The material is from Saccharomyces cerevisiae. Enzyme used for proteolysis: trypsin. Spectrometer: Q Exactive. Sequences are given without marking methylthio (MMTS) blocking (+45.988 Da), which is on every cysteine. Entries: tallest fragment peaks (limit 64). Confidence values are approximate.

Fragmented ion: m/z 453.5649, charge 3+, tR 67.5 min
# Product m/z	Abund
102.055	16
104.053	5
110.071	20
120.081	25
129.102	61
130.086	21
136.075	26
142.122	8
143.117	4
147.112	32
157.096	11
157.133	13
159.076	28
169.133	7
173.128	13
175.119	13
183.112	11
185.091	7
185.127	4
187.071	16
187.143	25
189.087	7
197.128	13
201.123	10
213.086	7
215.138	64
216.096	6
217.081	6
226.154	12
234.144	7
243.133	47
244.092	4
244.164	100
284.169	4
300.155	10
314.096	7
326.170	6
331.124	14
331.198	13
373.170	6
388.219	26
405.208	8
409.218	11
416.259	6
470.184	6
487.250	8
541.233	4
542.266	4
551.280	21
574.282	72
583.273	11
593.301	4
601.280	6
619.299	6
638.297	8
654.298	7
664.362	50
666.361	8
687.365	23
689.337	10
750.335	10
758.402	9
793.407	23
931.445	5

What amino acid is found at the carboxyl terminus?
Lysine, i.e. K.

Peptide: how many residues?
The peptide is 13 residues long.

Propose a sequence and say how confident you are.
DAIETAAISQDPK
Probability correct: 99%

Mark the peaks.
147.112 (y_1), 244.164 (y_2), 487.250 (y_4), 574.282 (y_5), 687.365 (y_6), 758.402 (y_7), 187.071 (b_2), 300.155 (b_3), 601.280 (b_6), 129.102 (y_1-H2O), 130.086 (y_1-NH3), 226.154 (y_2-H2O), 583.273 (b_6-H2O), 159.076 (a_2), 331.124 (internal SQD), 373.170 (internal ETAA), 102.055 (E immonium)

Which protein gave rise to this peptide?
Clathrin heavy chain (CHC1, P22137), residues 1542 to 1554.

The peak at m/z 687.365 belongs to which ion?
Assignment for m/z 687.365: y_6, i.e. the last 6 residues (ISQDPK), charge 1+.

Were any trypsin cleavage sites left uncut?
It has none.